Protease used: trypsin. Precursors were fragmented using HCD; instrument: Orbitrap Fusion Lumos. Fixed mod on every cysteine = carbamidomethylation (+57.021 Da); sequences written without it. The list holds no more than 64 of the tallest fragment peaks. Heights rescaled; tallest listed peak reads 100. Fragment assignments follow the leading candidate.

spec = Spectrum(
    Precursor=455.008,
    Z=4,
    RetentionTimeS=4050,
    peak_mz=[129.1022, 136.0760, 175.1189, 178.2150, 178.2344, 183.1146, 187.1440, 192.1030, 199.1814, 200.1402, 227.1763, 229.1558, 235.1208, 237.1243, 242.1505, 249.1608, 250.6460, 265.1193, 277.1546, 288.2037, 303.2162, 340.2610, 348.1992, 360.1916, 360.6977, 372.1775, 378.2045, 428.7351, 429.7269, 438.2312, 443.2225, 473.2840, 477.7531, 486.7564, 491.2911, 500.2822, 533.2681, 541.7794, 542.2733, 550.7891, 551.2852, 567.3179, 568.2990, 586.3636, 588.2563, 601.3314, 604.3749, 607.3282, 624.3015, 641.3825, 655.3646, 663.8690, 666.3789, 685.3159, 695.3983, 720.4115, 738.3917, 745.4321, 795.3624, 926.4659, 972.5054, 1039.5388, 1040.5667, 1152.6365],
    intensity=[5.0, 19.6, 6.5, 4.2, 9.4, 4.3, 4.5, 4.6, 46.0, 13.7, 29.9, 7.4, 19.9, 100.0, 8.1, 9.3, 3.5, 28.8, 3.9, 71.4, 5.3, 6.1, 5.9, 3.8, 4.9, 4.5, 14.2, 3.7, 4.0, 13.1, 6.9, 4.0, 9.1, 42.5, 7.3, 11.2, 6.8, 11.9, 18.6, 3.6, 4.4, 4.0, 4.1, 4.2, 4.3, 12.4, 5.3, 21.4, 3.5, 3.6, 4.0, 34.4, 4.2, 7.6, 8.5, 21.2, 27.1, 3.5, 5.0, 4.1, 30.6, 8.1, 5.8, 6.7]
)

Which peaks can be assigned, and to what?
237.1243 [a2], 288.2037 [y2], 199.1814 [internal LL-CO], 486.7564 [y8++], 663.8690 [y11++], 972.5054 [y8], 227.1763 [internal LL], 265.1193 [b2], 738.3917 [y6], 607.3282 [y10++], 720.4115 [y12++], 235.1208 [internal PH], 136.0760 [imm(Y)], 542.2733 [y9-NH3++], 378.2045 [b3], 438.2312 [y7++], 601.3314 [y5], 541.7794 [y9-H2O++], 500.2822 [y4], 249.1608 [internal YL-CO], 477.7531 [y8-H2O++], 242.1505 [internal IQ], 491.2911 [b4], 175.1189 [y1], 340.2610 [internal LLL], 604.3749 [b5], 360.6977 [y6-H2O++], 372.1775 [internal PHH], 586.3636 [b5-H2O], 655.3646 [y11-NH3++], 277.1546 [internal YL], 360.1916 [b3-H2O], 550.7891 [y9++], 250.6460 [y4++]

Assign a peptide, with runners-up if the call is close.
TYLLLIQPHHTPDLR (99%)

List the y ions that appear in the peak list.
y1, y2, y4, y5, y6, y7, y8, y9, y10, y11 and y12.

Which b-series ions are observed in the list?
b2, b3, b4 and b5.

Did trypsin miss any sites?
None.

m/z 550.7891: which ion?
For m/z 550.7891, the assignment is y9++: the last 9 residues (QPHHTPDLR), charge 2+.